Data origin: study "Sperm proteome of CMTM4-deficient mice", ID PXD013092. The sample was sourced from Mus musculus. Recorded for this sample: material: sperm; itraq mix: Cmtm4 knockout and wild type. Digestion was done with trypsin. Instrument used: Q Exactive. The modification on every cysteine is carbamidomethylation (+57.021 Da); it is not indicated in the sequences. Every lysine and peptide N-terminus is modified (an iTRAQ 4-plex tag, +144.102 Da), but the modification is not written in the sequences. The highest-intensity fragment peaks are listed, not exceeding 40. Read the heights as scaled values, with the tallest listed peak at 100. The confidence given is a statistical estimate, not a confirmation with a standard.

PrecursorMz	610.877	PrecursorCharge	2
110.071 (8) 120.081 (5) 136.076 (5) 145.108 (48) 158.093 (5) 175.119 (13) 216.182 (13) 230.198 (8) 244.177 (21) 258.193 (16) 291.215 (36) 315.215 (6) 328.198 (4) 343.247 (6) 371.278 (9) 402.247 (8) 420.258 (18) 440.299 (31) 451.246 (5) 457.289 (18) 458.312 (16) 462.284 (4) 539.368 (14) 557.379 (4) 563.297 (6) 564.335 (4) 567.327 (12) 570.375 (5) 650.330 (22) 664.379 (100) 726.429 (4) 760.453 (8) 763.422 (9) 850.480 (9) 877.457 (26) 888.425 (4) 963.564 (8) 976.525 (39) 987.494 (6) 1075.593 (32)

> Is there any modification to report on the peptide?
No, none to report.

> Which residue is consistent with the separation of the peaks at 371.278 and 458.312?
The residue mass of serine (S) is 87.032, which matches the gap of 87.034.

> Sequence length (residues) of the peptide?
The peptide is 8 residues long.

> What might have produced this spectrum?
LLSVPFEK
Probability correct: 99%

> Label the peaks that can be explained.
y1 = 291.215; y2 = 420.258; y3 = 567.327; y4 = 664.379; y6 = 850.480; y7 = 963.564; b1 = 258.193; b2 = 371.278; b3 = 458.312; b4 = 557.379; y2-H2O = 402.247; b3-H2O = 440.299; b4-H2O = 539.368; a1 = 230.198; imm(F) = 120.081; tag ion = 145.108

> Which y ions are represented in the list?
y1, y2, y3, y4, y6 and y7.